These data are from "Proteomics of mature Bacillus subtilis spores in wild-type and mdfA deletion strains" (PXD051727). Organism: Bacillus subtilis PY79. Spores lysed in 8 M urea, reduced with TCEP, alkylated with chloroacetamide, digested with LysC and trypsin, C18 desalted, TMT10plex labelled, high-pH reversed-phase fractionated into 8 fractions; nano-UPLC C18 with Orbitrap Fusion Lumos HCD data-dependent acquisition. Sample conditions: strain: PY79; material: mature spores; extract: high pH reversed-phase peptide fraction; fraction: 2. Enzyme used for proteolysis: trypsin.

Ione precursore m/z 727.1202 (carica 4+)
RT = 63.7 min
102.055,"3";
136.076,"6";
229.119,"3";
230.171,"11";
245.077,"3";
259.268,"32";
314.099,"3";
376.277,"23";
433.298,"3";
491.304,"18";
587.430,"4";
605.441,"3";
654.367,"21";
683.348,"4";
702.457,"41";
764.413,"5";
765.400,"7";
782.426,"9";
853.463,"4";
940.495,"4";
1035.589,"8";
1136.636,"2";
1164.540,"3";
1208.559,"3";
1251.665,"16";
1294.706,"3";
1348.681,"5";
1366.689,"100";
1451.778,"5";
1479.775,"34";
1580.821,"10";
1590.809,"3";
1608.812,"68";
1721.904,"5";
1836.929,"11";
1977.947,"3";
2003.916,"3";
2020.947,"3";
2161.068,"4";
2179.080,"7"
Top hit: [+229.1629]-K[+229.1629]N[+0.9840]GFETDDLEIDESAQYDK[+229.1629], high
Modifications: a TMT 6/10/11-plex tag on the N-terminus, a TMT 6/10/11-plex tag on K1, deamidation on N2 and a TMT 6/10/11-plex tag on K19
Elemental formula: C118[13C]12H200N25[15N]3O46
Mass error: +1.1 ppm
Bond coverage: 16 of 18
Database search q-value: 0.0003
Protein: Sporulation protein YpeB (ypeB, P38490)
Location: 307-325
Taxon: Bacillus subtilis
Measured neutral mass: 2904.452 Da
Residues whose order the peaks leave open: G3-E5
Peak identities:
b8: 1366.69
b10: 1608.81
b2: 702.46
b9: 1479.78
y1: 376.28
y3: 654.37
y2: 491.30
b7: 1251.67
cleaved tag: 230.17
b12: 1836.93
a10: 1580.82
y4: 782.43
b5: 1035.59
y4-NH3: 765.40
imm(Y): 136.08
a9: 1451.78
y4-H2O: 764.41
b11: 1721.90
b8-H2O: 1348.68
y5: 853.46
b1: 587.43
y6: 940.50
b10-H2O: 1590.81
imm(E): 102.06
internal-DE: 245.08
internal-DL: 229.12
b6: 1136.64